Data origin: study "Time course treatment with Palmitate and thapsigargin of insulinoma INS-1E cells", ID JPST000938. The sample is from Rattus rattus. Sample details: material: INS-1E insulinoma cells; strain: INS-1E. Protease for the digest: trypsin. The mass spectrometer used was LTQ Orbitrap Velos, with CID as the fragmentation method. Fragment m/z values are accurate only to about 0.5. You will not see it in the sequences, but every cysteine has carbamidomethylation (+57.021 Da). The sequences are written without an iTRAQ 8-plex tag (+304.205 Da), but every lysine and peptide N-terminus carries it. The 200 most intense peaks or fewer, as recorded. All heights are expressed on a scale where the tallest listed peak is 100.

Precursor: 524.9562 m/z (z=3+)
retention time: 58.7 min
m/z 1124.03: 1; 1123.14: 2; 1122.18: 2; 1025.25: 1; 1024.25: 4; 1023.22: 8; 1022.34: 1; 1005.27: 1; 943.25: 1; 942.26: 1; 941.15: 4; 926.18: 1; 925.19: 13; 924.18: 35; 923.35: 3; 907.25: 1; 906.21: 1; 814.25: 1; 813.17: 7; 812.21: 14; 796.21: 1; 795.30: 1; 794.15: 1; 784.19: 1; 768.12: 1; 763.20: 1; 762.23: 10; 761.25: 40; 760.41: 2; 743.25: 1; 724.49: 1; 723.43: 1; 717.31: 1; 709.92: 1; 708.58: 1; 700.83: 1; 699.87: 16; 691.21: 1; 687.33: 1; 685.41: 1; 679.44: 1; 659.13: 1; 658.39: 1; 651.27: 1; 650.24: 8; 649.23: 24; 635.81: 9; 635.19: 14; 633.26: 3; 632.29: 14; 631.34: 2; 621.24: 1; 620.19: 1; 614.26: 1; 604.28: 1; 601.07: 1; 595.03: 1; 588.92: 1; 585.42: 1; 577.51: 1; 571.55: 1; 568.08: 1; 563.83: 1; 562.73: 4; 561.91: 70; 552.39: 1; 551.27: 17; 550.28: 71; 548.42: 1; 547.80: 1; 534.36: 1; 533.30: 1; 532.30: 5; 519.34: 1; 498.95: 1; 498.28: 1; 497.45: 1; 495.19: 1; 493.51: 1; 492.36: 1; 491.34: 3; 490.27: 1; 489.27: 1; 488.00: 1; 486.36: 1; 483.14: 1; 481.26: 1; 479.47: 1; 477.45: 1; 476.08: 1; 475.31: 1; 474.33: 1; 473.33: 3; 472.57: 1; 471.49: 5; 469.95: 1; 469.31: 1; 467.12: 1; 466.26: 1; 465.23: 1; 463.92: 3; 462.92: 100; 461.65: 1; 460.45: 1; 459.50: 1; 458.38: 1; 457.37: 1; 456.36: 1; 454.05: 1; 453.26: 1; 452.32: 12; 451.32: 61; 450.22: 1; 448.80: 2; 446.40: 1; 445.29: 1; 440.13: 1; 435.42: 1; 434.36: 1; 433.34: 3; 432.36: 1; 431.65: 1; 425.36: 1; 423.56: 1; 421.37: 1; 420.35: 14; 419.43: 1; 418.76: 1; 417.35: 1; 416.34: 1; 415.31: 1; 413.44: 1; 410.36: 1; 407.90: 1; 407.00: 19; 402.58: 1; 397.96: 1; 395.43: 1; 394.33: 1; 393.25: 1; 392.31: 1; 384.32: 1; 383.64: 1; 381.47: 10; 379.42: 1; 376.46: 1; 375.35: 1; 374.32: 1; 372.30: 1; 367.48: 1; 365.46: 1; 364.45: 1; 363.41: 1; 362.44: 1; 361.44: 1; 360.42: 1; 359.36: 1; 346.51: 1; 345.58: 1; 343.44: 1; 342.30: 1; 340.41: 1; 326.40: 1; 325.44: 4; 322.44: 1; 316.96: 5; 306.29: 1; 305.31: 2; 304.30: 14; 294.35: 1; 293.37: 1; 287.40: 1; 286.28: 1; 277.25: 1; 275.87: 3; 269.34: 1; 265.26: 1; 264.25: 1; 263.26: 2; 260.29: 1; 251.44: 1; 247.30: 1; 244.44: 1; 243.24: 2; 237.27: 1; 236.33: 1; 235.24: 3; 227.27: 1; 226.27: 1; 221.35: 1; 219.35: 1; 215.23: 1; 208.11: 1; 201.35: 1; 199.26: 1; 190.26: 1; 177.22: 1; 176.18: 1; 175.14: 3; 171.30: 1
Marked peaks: 175.14 [y1 +R], 304.30 [y2 +E], 451.32 [y3 +F], 550.28 [y4 +V], 649.23 [y5 +V], 325.44 [y5 2+], 812.21 [y6 +Y], 407.00 [y6 2+], 471.49 [y7 2+ +E], 420.35 [b1 +D], 632.29 [b3 +VL], 761.25 [b4 +E], 924.18 [b5 +Y], 462.92 [b5 2+], 561.91 [b7 2+ +VV], 635.19 [b8 2+ +F], 699.87 [b9 2+ +E], 532.30 [y4-H2O], 631.34 [y5-H2O], 923.35 [y7-H2O], 491.34 [a2], 421.37 [b1 iso1], 452.32 [y3 iso1], 533.30 [y4-H2O iso1], 551.27 [y4 iso1], 633.26 [b3 iso1], 650.24 [y5 iso1], 762.23 [b4 iso1], 813.17 [y6 iso1], 925.19 [b5 iso1]
Possible peptides:
  DVLEYVVFER | 99%
PTMs: only the fixed ones
Molecular formula: C66[13C]7H113N16[15N]O21
Theoretical neutral mass: 1571.8502 Da
Error: -2.2 ppm
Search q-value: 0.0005
Residues whose order the peaks leave open: V2-L3